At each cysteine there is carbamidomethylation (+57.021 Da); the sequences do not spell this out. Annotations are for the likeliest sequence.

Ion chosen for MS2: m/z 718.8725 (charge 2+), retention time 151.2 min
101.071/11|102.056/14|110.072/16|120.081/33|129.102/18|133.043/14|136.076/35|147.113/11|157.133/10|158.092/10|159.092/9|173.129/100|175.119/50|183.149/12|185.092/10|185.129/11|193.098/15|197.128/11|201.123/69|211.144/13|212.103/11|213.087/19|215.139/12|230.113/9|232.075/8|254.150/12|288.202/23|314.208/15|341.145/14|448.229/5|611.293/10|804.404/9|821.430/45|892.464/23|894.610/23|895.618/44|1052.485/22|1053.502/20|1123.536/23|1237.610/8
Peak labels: 175.119 is y_1 +R, 448.229 is y_3 +SW, 611.293 is y_4 +Y, 821.430 is y_6 +PL, 892.464 is y_7 +A, 1052.485 is y_8 +C, 1123.536 is y_9 +A, 201.123 is b_2 +SI, 314.208 is b_3 +L, 158.092 is y_1-NH3, 804.404 is y_6-NH3, 173.129 is a_2, 157.133 is int. LA-CO, 183.149 is int. PL-CO, 185.129 is int. LA, 211.144 is int. PL, 232.075 is int. AC, 133.043 is C(cam) immonium, 136.076 is Y immonium, 159.092 is W immonium
Assignment: SILACAPLYSWR
Probability: 99%
Formula: C66H101N17O17S | Monoisotopic mass: 1435.7282 Da | Mass error: +1.6 ppm | Intensity explained: 60% | Cleavages seen: 8 of 11 | Residues the ladder does not order: S1-I2, P7-L8, S10-W11

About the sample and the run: The material is from Homo sapiens. The sample: strain: HUVEC (primary human umbilical vein endothelial cells); material: endothelial cells; treatment: interleukin 1-beta; extract: cytoplasmic fraction; method: Q Exactive, data-dependent acquisition, label-free. How were the ions fragmented? By HCD.